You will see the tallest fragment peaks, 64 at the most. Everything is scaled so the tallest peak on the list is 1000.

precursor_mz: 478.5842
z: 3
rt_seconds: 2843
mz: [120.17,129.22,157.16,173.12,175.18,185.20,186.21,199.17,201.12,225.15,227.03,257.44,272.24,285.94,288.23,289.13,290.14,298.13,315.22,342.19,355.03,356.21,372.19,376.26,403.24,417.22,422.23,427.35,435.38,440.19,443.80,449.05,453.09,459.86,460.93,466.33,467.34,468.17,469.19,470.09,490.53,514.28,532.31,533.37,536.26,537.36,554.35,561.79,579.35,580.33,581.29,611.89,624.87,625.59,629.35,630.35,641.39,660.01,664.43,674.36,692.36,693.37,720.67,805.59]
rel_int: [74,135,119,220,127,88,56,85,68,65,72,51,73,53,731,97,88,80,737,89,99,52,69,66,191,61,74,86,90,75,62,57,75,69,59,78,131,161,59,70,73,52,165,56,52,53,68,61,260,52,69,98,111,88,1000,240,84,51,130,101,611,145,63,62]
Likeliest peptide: SHPEAGLLPEDLR (99%)
PTMs: none
Explained intensity: 51%
Bonds covered: 8 of 12
Measured neutral mass: 1432.731 Da
Order taken from the database: S1-H2, P3-G6
Fragment annotation:
y5	629.35
y5++	315.22
y2	288.23
b7	692.36
b6	579.35
y3	403.24
y4	532.31
b7 13C	693.37
y1	175.18
y1-H2O	157.16
b2	225.15
b8	805.59
y4 13C	533.37
b6 13C	580.33
y4-H2O	514.28

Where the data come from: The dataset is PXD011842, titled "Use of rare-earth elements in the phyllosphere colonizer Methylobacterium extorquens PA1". The sample material stems from Methylorubrum extorquens PA1. Recorded for this sample: strain: PA1; material: bacterial cells; setting: in planta (Arabidopsis thaliana phyllosphere). The digestion used trypsin. Acquisition details: instrument Orbitrap Fusion, fragmentation HCD. Fragments were measured at unit resolution, so match them within 0.5 m/z.